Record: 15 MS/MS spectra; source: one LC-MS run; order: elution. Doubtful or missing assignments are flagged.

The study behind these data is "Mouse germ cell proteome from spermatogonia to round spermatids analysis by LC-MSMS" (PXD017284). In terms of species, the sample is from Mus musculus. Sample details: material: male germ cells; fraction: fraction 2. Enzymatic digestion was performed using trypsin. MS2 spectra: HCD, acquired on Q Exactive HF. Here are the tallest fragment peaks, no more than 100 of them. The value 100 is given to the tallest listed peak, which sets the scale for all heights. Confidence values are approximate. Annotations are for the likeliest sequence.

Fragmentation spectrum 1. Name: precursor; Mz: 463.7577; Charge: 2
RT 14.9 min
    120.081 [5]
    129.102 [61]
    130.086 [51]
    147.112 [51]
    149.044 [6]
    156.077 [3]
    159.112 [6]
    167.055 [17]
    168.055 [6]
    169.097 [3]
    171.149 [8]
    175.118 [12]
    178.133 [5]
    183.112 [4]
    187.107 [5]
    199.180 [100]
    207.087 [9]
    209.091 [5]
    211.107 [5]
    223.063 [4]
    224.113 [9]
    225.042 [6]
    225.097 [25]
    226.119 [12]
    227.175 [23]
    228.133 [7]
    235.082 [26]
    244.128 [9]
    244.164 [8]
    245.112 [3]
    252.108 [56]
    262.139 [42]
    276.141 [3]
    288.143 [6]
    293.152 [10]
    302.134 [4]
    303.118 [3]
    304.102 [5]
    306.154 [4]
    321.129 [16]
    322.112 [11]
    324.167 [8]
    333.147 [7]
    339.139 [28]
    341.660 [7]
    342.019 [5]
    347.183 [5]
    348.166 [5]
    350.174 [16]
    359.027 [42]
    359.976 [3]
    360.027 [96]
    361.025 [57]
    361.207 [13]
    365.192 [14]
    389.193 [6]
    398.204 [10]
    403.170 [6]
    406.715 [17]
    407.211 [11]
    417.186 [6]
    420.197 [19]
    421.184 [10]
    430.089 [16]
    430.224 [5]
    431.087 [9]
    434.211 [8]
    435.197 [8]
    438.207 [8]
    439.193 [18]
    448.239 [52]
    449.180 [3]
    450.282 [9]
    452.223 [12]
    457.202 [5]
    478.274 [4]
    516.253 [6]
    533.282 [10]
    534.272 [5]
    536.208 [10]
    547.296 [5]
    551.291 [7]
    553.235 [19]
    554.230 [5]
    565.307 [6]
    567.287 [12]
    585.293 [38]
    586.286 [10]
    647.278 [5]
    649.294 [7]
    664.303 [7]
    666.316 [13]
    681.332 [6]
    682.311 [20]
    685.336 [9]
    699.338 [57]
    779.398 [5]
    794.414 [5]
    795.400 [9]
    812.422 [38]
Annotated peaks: nothing assigned
Sequences that fit: none found
Measured neutral mass: 925.501 Da
A peptide near this m/z would explain some peaks: ILNHSVDK, charge 2, m/z 463.26; its peaks: y1 147.112, b2 227.175, y2 262.139, y3 361.207, y4 448.239, b4 478.274, b5 565.307, y6 699.338, y7 812.422

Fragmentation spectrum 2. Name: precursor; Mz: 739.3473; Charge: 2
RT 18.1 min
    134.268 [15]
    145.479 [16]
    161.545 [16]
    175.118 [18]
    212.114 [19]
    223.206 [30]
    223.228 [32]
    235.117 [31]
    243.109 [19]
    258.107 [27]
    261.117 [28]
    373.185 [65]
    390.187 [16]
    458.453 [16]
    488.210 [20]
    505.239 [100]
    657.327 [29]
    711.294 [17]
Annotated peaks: nothing assigned
Sequences that fit: no peptide assigned
Measured neutral mass: 1476.680 Da

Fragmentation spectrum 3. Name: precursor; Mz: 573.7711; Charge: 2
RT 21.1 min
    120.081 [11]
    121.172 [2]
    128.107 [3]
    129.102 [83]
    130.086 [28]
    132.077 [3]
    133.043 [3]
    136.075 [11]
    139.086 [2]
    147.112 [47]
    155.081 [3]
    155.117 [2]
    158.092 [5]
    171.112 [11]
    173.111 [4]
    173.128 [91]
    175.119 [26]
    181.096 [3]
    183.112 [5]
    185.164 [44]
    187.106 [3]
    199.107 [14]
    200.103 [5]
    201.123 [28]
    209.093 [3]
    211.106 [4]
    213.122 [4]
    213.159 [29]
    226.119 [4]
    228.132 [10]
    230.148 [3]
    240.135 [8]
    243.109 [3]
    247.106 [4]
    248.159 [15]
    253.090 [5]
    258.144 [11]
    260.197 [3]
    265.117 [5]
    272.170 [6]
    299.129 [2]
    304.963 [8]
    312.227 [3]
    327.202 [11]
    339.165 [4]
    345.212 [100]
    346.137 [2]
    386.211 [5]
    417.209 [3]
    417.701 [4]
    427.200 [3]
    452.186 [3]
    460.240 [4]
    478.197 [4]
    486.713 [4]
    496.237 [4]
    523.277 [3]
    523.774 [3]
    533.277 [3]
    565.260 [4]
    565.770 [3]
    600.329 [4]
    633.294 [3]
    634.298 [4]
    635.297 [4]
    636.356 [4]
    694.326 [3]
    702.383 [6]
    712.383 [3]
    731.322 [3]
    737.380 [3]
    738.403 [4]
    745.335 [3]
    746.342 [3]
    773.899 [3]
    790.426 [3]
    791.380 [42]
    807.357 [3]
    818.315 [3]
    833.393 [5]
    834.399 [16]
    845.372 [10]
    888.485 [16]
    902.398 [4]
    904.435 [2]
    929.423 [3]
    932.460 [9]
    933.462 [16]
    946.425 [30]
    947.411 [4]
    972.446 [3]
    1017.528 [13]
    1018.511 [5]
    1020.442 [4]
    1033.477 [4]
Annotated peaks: nothing assigned
Sequences that fit: unassigned
Measured neutral mass: 1145.528 Da

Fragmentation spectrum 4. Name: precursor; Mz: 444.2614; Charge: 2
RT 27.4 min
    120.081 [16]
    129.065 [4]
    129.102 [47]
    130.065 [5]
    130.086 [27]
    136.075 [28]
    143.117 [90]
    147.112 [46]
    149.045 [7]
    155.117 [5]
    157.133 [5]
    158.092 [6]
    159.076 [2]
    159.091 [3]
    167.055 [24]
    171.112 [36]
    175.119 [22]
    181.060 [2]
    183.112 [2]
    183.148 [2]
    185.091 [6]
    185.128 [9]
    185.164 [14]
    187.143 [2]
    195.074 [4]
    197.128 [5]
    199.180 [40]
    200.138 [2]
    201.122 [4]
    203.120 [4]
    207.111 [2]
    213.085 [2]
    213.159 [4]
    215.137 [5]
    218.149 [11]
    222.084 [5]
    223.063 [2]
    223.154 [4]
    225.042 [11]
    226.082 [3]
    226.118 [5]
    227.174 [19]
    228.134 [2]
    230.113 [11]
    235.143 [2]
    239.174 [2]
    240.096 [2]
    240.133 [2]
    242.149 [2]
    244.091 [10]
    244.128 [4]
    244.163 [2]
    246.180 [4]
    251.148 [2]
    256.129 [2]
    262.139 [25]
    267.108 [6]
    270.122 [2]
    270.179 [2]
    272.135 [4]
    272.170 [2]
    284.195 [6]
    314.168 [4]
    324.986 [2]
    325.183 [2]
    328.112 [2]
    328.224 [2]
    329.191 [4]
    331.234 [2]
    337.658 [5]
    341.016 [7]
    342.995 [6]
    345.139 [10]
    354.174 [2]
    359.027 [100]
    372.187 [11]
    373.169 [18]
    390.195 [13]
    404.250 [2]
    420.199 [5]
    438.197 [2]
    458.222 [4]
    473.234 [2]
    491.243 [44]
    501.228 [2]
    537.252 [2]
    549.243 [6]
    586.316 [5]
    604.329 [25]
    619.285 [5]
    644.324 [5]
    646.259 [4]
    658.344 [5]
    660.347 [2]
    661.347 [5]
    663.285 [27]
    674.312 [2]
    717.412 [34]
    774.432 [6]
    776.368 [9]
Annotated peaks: {"129.102": "y1-H2O", "130.086": "y1-NH3", "143.117": "a2", "147.112": "y1", "171.112": "b2", "244.128": "y2-H2O", "262.139": "y2", "284.195": "b3", "328.224": "int. LLT", "345.139": "int. TQD", "372.187": "y3-H2O", "373.169": "y3-NH3", "390.195": "y3", "458.222": "int. LTQD", "473.234": "y4-H2O", "491.243": "y4", "586.316": "y5-H2O", "604.329": "y5", "717.412": "y6"}
Sequences that fit:
* AVLLTQDK, probability 95%
Modifications: none | Elemental formula: C39H70N10O13 | From protein: tRNA (guanine(6)-N(2))-methyltransferase THUMP3 (Thumpd3, P97770) | Protein positions: 443-450 | Measured neutral mass: 886.508 Da
Further peaks fit a co-eluting peptide: LLNEMNR, charge 2, m/z 445.23; its peaks: y1 175.119, b2 227.174, y3 420.199, y4 549.243, y5 663.285, y6 776.368

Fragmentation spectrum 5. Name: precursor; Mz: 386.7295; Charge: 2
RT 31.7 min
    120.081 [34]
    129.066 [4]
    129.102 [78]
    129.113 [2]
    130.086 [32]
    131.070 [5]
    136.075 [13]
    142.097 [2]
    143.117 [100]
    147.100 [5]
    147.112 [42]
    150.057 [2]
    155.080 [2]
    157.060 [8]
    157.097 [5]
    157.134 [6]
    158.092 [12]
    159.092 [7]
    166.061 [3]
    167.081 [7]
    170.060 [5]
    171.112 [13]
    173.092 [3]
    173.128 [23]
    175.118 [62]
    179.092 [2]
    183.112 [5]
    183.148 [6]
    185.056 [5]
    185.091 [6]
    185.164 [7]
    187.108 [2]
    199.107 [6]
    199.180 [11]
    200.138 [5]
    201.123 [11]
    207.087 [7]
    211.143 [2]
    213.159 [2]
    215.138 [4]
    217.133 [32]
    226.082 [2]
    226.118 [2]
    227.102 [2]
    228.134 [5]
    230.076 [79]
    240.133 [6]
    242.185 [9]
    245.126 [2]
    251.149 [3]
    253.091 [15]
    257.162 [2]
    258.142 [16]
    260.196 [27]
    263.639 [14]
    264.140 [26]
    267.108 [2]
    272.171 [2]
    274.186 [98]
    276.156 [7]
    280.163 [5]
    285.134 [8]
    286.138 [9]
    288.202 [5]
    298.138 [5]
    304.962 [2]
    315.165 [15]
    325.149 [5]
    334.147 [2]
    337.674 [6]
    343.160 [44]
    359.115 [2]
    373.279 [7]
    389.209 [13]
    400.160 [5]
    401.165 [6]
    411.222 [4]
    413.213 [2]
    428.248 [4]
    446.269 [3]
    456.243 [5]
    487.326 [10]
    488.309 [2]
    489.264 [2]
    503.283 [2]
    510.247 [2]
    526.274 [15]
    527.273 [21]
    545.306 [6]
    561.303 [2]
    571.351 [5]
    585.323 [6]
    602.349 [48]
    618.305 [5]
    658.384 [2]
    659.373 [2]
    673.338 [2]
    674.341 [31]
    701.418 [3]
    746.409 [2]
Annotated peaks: {"129.102": "y1-H2O", "130.086": "y1-NH3", "143.117": "a2", "147.112": "y1", "171.112": "b2", "242.185": "y2-H2O", "258.142": "a3", "260.196": "y2", "286.138": "b3", "343.160": "int. VDQ", "456.243": "int. DQVI", "487.326": "y4", "585.323": "y5-NH3", "602.349": "y5", "701.418": "y6"}
Sequences that fit:
* AVDQVIK, probability 70%
Measured neutral mass: 771.444 Da

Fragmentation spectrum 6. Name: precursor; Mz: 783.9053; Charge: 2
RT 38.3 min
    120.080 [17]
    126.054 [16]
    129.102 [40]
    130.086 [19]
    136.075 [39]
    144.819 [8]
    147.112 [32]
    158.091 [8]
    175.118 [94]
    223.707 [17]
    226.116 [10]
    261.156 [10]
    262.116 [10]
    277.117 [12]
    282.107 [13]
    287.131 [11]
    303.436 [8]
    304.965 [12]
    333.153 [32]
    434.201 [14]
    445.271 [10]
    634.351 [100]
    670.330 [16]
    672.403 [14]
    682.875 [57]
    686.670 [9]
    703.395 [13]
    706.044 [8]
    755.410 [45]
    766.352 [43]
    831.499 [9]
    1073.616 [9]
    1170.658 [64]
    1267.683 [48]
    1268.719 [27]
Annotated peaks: {"129.102": "y1-H2O", "130.086": "y1-NH3", "147.112": "y1", "282.107": "b3-H2O", "445.271": "y4", "634.351": "y12^2+", "672.403": "y6", "682.875": "y13^2+", "1073.616": "y10", "1170.658": "y11", "1267.683": "y12"}
Sequences that fit:
* DSPPPSSNIVQGQIK, probability 98%
Modifications: none | Elemental formula: C67H111N19O24 | From protein: WD repeat-containing protein 7 (Wdr7, Q920I9) | Protein positions: 934-948 | Measured neutral mass: 1565.796 Da

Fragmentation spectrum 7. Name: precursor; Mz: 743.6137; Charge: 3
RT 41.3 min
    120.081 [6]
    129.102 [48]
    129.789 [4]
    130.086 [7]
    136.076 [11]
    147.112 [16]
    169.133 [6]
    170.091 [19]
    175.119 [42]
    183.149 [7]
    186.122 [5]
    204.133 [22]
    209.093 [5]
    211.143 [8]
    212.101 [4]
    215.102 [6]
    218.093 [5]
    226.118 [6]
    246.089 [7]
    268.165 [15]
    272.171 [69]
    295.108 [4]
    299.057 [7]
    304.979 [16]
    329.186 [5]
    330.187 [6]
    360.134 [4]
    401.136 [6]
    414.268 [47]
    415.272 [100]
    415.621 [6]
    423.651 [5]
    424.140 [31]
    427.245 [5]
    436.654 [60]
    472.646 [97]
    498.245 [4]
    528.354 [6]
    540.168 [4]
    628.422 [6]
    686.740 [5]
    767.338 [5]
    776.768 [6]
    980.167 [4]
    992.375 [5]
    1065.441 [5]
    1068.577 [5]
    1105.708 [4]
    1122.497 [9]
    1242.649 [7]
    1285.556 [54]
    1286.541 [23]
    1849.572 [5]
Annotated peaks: nothing assigned
Sequences that fit: none found
Measured neutral mass: 2227.819 Da

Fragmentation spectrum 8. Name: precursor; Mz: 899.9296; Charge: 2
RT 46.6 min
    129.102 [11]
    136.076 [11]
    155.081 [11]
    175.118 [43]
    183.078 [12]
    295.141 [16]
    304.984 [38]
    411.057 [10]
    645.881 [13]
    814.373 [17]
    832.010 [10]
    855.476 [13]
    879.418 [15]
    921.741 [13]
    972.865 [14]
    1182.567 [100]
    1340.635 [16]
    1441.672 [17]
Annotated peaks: {"136.076": "Y immonium", "175.118": "y1", "183.078": "b2-NH3", "814.373": "y6", "1182.567": "y10", "1340.635": "y12", "1441.672": "y13"}
Sequences that fit:
* QASATSAPLASPSYYER, probability 90%
Modifications: none | Elemental formula: C78H119N21O28 | From protein: Centrosomal protein kizuna (Kiz, Q3UXL4) | Protein positions: 14-30 | Measured neutral mass: 1797.845 Da

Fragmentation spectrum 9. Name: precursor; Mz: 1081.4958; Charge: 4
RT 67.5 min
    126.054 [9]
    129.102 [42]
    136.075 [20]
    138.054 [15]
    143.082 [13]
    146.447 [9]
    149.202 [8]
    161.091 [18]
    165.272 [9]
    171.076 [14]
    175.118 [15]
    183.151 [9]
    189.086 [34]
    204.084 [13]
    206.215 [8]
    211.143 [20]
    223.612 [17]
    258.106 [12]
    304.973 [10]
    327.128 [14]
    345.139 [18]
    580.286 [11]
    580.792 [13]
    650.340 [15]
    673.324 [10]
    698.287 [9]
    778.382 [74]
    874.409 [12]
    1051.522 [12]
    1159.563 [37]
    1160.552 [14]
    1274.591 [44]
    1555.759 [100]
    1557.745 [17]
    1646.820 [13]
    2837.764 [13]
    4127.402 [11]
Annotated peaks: nothing assigned
Sequences that fit: no peptide assigned
Measured neutral mass: 4321.954 Da

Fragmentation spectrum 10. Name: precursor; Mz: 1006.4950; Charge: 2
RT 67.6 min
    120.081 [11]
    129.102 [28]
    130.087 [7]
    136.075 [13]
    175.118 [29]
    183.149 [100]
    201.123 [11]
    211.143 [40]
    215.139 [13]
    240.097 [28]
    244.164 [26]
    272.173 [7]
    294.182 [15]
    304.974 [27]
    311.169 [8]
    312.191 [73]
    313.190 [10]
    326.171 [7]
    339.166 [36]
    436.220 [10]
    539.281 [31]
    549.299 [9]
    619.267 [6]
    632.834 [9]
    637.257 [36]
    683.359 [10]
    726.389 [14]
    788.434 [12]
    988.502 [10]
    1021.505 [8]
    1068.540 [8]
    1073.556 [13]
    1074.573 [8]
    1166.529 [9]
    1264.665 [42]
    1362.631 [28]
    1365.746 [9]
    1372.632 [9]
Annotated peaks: nothing assigned
Sequences that fit: unknown
Measured neutral mass: 2010.975 Da

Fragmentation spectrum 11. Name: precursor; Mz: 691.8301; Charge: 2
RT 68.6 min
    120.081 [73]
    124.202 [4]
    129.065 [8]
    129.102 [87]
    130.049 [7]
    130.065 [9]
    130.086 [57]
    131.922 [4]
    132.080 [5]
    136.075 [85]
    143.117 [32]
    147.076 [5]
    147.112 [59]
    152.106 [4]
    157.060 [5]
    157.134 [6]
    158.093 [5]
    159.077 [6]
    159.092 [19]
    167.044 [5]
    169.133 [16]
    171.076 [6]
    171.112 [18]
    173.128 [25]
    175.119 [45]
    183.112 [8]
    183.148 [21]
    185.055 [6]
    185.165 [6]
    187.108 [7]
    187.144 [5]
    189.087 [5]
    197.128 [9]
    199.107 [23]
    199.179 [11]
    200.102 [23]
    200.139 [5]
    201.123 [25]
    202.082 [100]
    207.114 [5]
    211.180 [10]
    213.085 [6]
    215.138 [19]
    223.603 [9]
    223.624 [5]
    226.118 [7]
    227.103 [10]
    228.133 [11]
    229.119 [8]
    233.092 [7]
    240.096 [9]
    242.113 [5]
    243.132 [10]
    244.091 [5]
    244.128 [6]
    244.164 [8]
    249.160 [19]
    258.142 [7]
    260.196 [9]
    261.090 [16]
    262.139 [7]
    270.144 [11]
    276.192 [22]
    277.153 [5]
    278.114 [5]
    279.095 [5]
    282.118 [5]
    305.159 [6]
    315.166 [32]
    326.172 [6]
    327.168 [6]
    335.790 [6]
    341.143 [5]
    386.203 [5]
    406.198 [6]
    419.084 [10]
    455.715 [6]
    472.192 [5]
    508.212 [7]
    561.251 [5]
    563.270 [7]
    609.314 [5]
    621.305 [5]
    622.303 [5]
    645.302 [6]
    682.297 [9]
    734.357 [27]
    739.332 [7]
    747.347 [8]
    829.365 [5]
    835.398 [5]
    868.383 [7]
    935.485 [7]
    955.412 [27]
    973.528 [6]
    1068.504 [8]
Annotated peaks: {"129.102": "y1-H2O", "130.086": "y1-NH3", "136.075": "Y immonium", "147.112": "y1", "159.092": "W immonium", "185.055": "b2-NH3", "202.082": "b2", "258.142": "y2-H2O", "315.166": "b3", "386.203": "y3-H2O", "682.297": "y5", "868.383": "y6", "955.412": "y7", "1068.504": "y8"}
Sequences that fit:
* SNLLSWYDQEK, probability 90%
Modifications: none | Elemental formula: C62H91N15O21 | From protein: Adenine DNA glycosylase (Mutyh, Q99P21) | Protein positions: 69-79 | Measured neutral mass: 1381.646 Da

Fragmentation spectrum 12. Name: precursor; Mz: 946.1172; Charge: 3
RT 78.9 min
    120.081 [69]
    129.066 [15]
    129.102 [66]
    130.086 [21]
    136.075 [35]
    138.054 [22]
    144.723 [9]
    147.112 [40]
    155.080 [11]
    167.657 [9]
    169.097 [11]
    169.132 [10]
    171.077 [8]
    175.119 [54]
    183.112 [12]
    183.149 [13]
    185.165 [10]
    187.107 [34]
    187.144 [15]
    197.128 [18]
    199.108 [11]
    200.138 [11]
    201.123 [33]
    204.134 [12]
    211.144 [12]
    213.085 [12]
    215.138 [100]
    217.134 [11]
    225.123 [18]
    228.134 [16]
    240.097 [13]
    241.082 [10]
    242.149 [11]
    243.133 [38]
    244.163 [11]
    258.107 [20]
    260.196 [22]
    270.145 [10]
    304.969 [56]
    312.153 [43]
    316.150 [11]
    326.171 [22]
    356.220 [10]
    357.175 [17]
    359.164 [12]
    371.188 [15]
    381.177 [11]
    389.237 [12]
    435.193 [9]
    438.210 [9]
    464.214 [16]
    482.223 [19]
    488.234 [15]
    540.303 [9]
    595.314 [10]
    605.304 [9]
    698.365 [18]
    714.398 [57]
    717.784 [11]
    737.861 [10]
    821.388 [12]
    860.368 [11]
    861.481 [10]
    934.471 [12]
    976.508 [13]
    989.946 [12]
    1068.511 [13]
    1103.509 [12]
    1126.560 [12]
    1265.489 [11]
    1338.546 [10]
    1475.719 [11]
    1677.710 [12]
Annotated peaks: {"120.081": "F immonium", "129.102": "y1-H2O", "130.086": "y1-NH3", "147.112": "y1", "215.138": "a2", "225.123": "b2-H2O", "228.134": "int. AGV", "242.149": "int. LAG", "243.133": "b2", "260.196": "y2", "312.153": "b3-H2O", "326.171": "int. PLD", "389.237": "y3", "714.398": "y6", "861.481": "y7", "989.946": "y17^2+", "1103.509": "y20^2+"}
Sequences that fit:
* ELSSTLAGVSDVSFDSDHQFPLDELK, probability 90%
Modifications: none | Elemental formula: C124H190N30O46 | From protein: CREB-regulated transcription coactivator 1 (Crtc1, Q68ED7) | Protein positions: 572-597 | Measured neutral mass: 2835.330 Da

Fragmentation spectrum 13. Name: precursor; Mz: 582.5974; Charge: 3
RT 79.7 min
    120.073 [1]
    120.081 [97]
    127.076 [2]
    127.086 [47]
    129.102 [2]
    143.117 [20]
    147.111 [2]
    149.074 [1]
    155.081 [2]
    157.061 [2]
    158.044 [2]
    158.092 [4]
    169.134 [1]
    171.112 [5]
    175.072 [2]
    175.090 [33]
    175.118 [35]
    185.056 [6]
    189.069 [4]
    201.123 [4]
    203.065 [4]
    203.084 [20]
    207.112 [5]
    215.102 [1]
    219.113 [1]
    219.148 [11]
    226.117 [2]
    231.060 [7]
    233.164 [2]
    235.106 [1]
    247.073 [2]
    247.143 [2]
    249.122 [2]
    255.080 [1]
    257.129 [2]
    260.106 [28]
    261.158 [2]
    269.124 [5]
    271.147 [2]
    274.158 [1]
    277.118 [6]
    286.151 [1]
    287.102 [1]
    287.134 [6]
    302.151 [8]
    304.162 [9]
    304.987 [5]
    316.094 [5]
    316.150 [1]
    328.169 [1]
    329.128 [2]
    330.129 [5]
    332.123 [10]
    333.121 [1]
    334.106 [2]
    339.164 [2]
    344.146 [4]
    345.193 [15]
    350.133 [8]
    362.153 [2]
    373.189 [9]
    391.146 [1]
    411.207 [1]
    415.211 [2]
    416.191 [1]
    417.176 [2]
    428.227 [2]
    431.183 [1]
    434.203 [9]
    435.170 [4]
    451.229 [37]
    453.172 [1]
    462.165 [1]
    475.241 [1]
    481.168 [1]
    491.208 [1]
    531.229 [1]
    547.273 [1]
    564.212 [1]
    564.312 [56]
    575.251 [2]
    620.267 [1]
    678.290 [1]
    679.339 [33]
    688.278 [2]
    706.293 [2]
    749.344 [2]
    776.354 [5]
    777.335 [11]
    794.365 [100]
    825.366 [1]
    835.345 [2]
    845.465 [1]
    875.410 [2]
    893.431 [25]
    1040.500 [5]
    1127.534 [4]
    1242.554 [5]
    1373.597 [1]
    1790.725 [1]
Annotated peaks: nothing assigned
Sequences that fit: none found
Measured neutral mass: 1744.770 Da

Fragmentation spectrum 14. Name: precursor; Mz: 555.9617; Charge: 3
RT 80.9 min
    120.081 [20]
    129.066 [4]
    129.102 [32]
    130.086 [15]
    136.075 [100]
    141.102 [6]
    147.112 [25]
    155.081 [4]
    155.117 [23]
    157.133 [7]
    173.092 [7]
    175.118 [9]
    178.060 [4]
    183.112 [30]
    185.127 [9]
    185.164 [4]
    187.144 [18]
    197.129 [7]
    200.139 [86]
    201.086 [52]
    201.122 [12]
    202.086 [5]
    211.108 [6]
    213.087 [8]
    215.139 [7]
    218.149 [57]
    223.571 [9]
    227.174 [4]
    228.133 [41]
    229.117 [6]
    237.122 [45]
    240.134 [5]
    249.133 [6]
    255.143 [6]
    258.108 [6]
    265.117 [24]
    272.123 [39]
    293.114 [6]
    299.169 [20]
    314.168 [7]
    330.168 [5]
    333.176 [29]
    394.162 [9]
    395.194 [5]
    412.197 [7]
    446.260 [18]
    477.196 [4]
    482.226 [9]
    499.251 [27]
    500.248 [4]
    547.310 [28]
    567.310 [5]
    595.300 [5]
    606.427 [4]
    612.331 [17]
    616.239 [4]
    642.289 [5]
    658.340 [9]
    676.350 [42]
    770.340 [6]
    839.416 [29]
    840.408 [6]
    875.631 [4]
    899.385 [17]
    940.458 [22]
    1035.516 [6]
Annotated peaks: nothing assigned
Sequences that fit: no reliable match
Measured neutral mass: 1664.863 Da

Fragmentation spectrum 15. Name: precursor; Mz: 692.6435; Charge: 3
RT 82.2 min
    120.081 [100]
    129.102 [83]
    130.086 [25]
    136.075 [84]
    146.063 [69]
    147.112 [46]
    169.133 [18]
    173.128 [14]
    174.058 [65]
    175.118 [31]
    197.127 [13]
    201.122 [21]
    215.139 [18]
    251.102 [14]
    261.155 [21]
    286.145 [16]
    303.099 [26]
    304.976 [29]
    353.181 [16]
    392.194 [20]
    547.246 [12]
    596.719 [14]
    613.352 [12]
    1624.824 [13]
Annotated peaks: nothing assigned
Sequences that fit: unidentified
Measured neutral mass: 2074.909 Da